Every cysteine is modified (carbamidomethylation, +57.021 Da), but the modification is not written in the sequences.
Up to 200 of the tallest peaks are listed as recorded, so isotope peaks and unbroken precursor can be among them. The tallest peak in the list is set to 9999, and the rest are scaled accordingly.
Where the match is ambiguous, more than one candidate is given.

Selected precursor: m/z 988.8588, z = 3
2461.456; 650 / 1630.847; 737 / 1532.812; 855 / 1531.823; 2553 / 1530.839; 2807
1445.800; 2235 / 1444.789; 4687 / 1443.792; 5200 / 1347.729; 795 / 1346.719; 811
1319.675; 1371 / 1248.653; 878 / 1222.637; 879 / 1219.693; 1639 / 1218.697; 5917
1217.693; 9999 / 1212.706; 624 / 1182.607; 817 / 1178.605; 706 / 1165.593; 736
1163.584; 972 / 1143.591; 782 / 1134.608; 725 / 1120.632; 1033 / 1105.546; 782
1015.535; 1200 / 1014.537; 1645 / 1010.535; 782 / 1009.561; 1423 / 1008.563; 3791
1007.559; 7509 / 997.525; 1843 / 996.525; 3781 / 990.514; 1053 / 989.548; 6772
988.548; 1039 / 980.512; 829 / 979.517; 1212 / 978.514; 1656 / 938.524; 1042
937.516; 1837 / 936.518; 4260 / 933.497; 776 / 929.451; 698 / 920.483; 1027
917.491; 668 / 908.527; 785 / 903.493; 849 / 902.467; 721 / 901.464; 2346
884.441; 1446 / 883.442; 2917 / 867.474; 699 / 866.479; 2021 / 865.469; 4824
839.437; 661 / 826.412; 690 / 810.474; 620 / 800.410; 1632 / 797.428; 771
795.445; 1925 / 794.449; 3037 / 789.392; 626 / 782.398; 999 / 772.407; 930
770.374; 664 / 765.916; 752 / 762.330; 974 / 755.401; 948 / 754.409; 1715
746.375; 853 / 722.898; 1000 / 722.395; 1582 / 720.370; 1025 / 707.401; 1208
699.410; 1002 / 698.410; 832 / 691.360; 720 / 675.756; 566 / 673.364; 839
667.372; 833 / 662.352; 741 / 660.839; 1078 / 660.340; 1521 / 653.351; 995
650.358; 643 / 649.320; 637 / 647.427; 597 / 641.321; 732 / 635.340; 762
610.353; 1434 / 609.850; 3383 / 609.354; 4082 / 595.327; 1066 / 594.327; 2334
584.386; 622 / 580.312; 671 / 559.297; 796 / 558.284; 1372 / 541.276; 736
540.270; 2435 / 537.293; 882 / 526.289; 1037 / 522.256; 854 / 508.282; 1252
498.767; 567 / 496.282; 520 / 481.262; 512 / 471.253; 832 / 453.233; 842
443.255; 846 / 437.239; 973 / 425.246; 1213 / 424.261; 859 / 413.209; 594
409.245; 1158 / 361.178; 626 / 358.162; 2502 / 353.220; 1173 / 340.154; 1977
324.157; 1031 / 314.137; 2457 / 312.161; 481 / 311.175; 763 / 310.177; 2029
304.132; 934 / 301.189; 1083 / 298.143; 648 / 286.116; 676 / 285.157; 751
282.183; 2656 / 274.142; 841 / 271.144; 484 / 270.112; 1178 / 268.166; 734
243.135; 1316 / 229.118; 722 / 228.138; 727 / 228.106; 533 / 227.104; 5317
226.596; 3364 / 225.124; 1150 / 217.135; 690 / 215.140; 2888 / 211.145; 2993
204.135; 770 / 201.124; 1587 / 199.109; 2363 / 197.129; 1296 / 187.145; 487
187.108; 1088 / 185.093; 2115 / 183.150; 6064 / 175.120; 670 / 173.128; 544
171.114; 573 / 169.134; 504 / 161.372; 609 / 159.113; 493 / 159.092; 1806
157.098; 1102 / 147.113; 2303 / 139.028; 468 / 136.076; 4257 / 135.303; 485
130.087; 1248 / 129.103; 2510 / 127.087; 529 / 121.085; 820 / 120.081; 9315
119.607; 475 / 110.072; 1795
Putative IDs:
1) ELDLSLETIFSSVSPEPIAAASLGQVYK, probability 0.99
PTMs: none | Chemical formula: C134H214N30O45 | Error: +5.6 ppm | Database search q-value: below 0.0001
Peaks accounted for: 120.08 (imm(F)) | 121.09 (imm(F) isotope) | 129.10 (y1-18) | 130.09 (y1-17) | 136.08 (imm(Y)) | 147.11 (y1) | 157.10 (int(SP-28)) | 159.11 (int(SV-28)) | 171.11 (int(LG)) | 173.13 (int(LS-28)) | 183.15 (int(PI-28)) | 185.09 (int(SP)) | 187.11 (int(SV)) | 199.11 (int(PE-28)) | 201.12 (int(LS)) | 211.15 (int(PI)) | 215.14 (a2) | 225.12 (b2-18) | 227.10 (int(PE)) | 228.11 (int(PE) isotope) | 229.12 (int(LD)) | 243.14 (b2) | 274.14 (int(SSV)) | 282.18 (int(PIA)) | 285.16 (int(GQV)) | 310.18 (y2) | 314.14 (int(SPE)) | 324.16 (int(PEP)) | 340.15 (b3-18) | 353.22 (int(PIAA)) | 358.16 (b3) | 409.25 (y3) | 437.24 (int(PEPI)) | 443.26 (a4) | 453.23 (b4-18) | 471.25 (b4) | 508.28 (int(PEPIA)) | 537.29 (y4) | 540.27 (b5-18) | 541.28 (b5-18 isotope) | 558.28 (b5) | 594.33 (y5) | 595.33 (y5 isotope) | 609.35 (y12^2+) | 609.85 (y12^2+ isotope) | 610.35 (y12^2+ 2nd isotope) | 653.35 (b6-18) | 707.40 (y6) | 722.40 (y14^2+) | 722.90 (y14^2+ isotope) | 765.92 (y15^2+) | 772.41 (a7) | 782.40 (b7-18) | 794.45 (y7) | 795.45 (y7 isotope) | 800.41 (b7) | 865.47 (y8) | 866.48 (y8 isotope) | 867.47 (y8 2nd isotope) | 883.44 (b8-18) | 884.44 (b8-18 isotope) | 901.46 (b8) | 902.47 (b8 isotope) | 936.52 (y9) | 937.52 (y9 isotope) | 938.52 (y9 2nd isotope) | 990.51 (y10-17) | 996.53 (b9-18) | 997.53 (b9-18 isotope) | 1007.56 (y10) | 1008.56 (y10 isotope) | 1009.56 (y10 2nd isotope) | 1014.54 (b9) | 1015.54 (b9 isotope) | 1120.63 (y11) | 1143.59 (b10-18) | 1217.69 (y12) | 1218.70 (y12 isotope) | 1219.69 (y12 2nd isotope) | 1248.65 (b11) | 1346.72 (y13) | 1347.73 (y13 isotope) | 1443.79 (y14) | 1444.79 (y14 isotope) | 1445.80 (y14 2nd isotope) | 1530.84 (y15)

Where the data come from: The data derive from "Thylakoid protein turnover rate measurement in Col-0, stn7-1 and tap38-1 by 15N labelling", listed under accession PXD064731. Sample origin: Arabidopsis thaliana. Thylakoid proteins reduced (TCEP), alkylated (iodoacetamide), trypsin in-solution digest, C18 desalting; nano-LC (Ultimate 3000, PepMap C18) on Orbitrap Exploris 240 with a long acetonitrile gradient; 15N metabolic labelling for turnover. The sample: strain: Col-0; genotype: wild type; treatment: 15N metabolic labelling. Protein digestion was performed with trypsin. The mass spectrometer used was Orbitrap Exploris 240, with HCD as the fragmentation method.